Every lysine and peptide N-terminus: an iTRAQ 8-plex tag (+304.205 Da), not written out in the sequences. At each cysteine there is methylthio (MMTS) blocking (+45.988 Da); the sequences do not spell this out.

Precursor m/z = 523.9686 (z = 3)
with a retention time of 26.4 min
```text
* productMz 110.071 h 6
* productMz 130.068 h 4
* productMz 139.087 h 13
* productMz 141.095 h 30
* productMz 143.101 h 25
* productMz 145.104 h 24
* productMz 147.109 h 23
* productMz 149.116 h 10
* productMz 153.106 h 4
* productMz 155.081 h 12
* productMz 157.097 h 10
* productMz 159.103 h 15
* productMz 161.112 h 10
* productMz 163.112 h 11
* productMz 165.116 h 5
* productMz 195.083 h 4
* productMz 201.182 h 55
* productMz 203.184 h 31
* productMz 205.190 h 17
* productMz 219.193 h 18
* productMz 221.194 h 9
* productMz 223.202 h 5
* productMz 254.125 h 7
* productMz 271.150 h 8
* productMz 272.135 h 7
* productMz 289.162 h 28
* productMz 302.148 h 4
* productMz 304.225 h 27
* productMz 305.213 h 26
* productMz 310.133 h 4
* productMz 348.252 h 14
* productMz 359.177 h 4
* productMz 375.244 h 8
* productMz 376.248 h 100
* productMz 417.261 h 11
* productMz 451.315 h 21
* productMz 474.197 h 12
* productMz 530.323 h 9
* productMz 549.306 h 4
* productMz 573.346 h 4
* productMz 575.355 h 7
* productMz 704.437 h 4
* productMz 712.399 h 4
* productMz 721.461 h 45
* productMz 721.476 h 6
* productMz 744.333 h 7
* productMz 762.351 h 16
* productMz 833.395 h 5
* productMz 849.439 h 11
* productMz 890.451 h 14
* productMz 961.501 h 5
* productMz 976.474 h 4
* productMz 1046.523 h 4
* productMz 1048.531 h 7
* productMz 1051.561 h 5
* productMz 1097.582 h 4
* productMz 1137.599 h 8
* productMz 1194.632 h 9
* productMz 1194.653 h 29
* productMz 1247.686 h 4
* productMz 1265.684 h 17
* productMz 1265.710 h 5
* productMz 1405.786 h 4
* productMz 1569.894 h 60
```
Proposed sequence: APGFGDNRK
Confidence in the match: high
Calculated monoisotopic mass: 1568.8884 Da | Precursor error: -2.8 ppm | Intensity explained: 37% | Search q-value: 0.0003 | Organism: Homo sapiens | Order not shown by the fragments: F4-D6, N7-R8
Ion assignments:
- y1, 451.315
- y3, 721.461
- y7, 1097.582
- y7^2, 549.306
- y8, 1194.653
- b1, 376.248
- b3, 530.323
- b6, 849.439
- y3-NH3, 704.437
- a1, 348.252
- precursor, 1569.894
- internal-PGF, 302.148
- internal-PGFGD, 474.197
- cleaved tag, 305.213

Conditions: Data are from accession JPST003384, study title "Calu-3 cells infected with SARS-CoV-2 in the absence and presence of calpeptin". Organism: Homo sapiens. The study examines how the proteome of the human lung adenocarcinoma cell line Calu-3 changes on SARS-CoV-2 infection. Infection was done with and without calpeptin, a cysteine protease inhibitor that acts on the viral protease Mpro and on host cathepsin L and calpain. Each sample was fractionated, apparently by cation exchange, and the fractions were analysed by LC-MS/MS. Recorded for this sample: strain: Calu-3; material: cells. Proteolytic enzyme: trypsin. MS used: TripleTOF 5600.